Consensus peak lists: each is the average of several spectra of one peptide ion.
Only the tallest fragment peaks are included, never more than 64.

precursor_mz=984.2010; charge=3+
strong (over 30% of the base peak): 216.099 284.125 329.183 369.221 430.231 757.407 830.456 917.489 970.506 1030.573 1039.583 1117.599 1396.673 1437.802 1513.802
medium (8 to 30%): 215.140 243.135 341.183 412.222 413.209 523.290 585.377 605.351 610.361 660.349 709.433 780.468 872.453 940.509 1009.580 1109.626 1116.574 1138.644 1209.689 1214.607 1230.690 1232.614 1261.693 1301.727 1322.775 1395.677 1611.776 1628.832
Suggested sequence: TNLTPDKLGVVALDPDALSISGLHNYVK [firm]
PTMs: none
Theoretical neutral mass: 2949.5811 Da
Bond coverage: 17 of 27
Protein match: Lipopolysaccharide export system permease protein LptG (lptG, P0ADC6)
Protein's organism: Escherichia coli
Assigned peaks: 523.290 = y4; 660.349 = y5; 830.456 = y7; 917.489 = y8; 1030.573 = y9; 1117.599 = y10; 1230.690 = y11; 1301.727 = y12; 1513.802 = y14; 757.407 = y14^2; 1628.832 = y15; 216.099 = b2; 329.183 = b3; 430.231 = b4; 940.509 = b9; 1039.583 = b10; 1138.644 = b11; 1209.689 = b12; 605.351 = b12^2; 1322.775 = b13; 1437.802 = b14; 412.222 = b4-H2O; 413.209 = b4-NH3; 215.140 = internal LT; 284.125 = internal PDA; 341.183 = internal PDK; 610.361 = internal PDKLGV

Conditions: The sample originates from Escherichia coli. The fragmentation method was HCD.